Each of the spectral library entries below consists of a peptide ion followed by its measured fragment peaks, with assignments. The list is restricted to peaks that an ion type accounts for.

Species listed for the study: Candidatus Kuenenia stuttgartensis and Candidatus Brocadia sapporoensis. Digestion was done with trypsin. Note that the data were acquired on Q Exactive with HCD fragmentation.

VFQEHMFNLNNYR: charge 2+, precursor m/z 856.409
120.082	91	imm. F
136.076	46	imm. Y
175.120	46	y1
219.150	55	a2
228.135	14	internal NL
247.145	28	b2
249.099	24	internal EH-H2O
258.109	20	internal QE
262.120	12	internal FN
267.110	26	internal EH
276.136	30	internal FQ
338.184	16	y2
375.204	27	b3
395.167	12	internal QEH
405.180	20	internal FQE
435.202	12	y3-NH3
452.227	53	y3
504.249	11	b4
526.214	13	internal QEHM
566.277	22	y4
596.279	12	y9-NH3++
604.790	20	y9++
613.313	32	a5
641.312	25	b5
679.357	20	y5
724.331	13	y11-H2O++
772.350	18	b6
793.400	44	y6
940.467	100	y7
1054.476	11	y8-NH3
1071.507	98	y8
1208.575	66	y9
1337.615	30	y10
ID confidence: 99%

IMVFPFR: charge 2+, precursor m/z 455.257
70.066	16	imm. P
72.082	14	imm. V
86.097	100	imm. L/I
104.054	10	imm. M
112.088	2	imm. R-NH3
120.081	23	imm. F
158.093	2	y1-NH3
175.120	22	y1
203.122	8	internal MV-CO
217.138	73	a2
219.151	5	internal VF-CO
231.117	4	internal MV
245.132	35	b2
247.146	3	internal VF
305.163	5	y2-NH3
322.187	2	y2
344.200	2	b3
402.215	22	y3-NH3
419.242	23	y3
549.285	5	y4-NH3
566.311	27	y4
665.380	48	y5
796.419	12	y6
ID confidence: 99%

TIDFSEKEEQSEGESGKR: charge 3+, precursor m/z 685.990
175.120	17	y1
187.145	100	a2
189.088	3	internal SE-CO
215.140	13	b2
217.081	3	internal SE
235.108	9	internal FS
240.135	8	internal EK-H2O
258.147	3	internal EK
263.104	6	internal DF
330.168	9	b3
332.125	4	internal DFS-H2O
350.137	4	internal DFS
360.239	3	y3
447.270	9	y4
633.335	18	y6
682.329	6	y12++
762.378	5	y7
790.369	7	y14++
849.411	13	y8
863.901	8	y15++
912.417	3	y16-H2O++
912.910	5	y16-NH3++
921.417	14	y16++
977.465	7	y9
1106.512	11	y10
1235.555	13	y11
1363.654	4	y12
ID confidence: 99%

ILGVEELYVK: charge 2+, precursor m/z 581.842
84.045	5	imm. E-H2O
84.082	12	imm. K-NH3
86.097	100	imm. L/I
102.056	3	imm. E
129.103	20	y1-H2O
130.087	6	y1-NH3
136.076	11	imm. Y
143.119	2	internal LG-CO
147.113	10	y1
157.098	3	internal GV
171.114	3	internal LG
199.181	33	a2
201.124	1	internal VE-CO
215.140	2	internal EL-CO
227.176	9	b2
229.118	1	internal VE
243.134	2	internal EL
246.182	4	y2
259.093	3	internal EE
270.181	1	internal LGV
277.157	2	internal LY
284.198	4	b3
286.140	2	internal GVE
354.168	2	internal EEL-H2O
372.178	3	internal EEL
409.247	6	y3
415.185	4	internal GVEE
522.330	3	y4
535.238	1	internal EELY
651.376	2	y5
780.418	3	y6
879.484	1	y7
936.507	10	y8
1049.593	2	y9
ID confidence: 99%

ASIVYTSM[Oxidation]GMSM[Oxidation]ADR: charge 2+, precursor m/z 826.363
136.076	34	imm. Y
141.067	4	b2-H2O
159.077	7	b2
175.120	46	y1
244.167	9	a3
254.150	100	b3-H2O
272.161	42	b3
343.237	13	a4
353.224	5	b4-H2O
361.184	9	y3
371.231	17	b4
531.253	10	y5-CH4SO
595.255	10	y5
662.298	5	y6-CH4SO
719.315	20	y7-CH4SO
783.319	17	y7
866.350	10	y8-CH4SO
953.391	26	y9-CH4SO
1017.380	11	y9
1054.434	35	y10-CH4SO
1118.435	13	y10
1281.500	11	y11
1316.561	6	y12-CH4SO
ID confidence: 95%
Competing matches: ASIVYTSM[Oxidation]GM[Oxidation]SMADR - 5%